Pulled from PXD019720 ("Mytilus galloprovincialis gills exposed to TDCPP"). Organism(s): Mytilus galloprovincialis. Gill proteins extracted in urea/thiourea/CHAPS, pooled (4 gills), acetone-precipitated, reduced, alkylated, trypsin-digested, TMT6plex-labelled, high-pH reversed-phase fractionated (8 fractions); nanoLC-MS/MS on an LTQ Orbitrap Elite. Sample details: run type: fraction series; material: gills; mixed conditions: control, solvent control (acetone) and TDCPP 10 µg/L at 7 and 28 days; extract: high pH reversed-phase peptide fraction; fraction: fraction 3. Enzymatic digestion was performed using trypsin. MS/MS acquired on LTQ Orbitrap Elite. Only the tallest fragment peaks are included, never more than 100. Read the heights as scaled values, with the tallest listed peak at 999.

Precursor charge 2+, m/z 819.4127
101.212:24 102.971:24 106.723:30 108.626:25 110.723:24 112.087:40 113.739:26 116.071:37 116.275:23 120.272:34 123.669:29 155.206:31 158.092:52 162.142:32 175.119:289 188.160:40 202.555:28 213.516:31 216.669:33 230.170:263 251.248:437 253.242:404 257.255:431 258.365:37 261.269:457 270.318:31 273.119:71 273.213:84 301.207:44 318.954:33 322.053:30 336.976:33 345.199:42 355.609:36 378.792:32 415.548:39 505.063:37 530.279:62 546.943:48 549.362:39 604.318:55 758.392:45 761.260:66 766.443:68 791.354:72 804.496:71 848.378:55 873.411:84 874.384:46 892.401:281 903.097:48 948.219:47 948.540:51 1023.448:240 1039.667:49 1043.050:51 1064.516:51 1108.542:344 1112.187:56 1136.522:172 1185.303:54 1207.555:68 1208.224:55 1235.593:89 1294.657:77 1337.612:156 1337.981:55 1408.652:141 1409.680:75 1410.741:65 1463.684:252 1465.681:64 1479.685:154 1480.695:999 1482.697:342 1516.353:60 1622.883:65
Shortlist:
* [TMT6plex]-AGGDC[Carbamidomethyl]TTMLVLDR: near certain, 99%
Modifications: a TMT 6/10/11-plex tag on the N-terminus and carbamidomethylation on C5
Molecular formula: C64[13C]4H117N18[15N]O23S2
Calculated mass: 1636.8116 Da
Error: -0.4 ppm
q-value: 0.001
Protein match: Na(+)/H(+) exchange regulatory cofactor NHE-RF1 (MGAL_10B090183, A0A8B6EU84)
Taxon: Mytilus galloprovincialis
Assigned peaks: y1 (175.119), y9 (1108.542), y12 (1337.612), b1 (301.207), b4 (530.279), b6 (791.354), b7 (892.401), b8 (1023.448), b9 (1136.522), b10 (1235.593), b12 (1463.684), y1-17 (158.092), y2-17 (273.119), b7-18 (874.384), a1 (273.213), R-17 immonium (112.087), cleaved tag (230.170)
Looks chimeric with: [TMT6plex]-DATSPGDYTLTLR (2+, m/z 819.93): b6 (758.392), y6 (766.443), b7 (873.411), y12 (1294.657)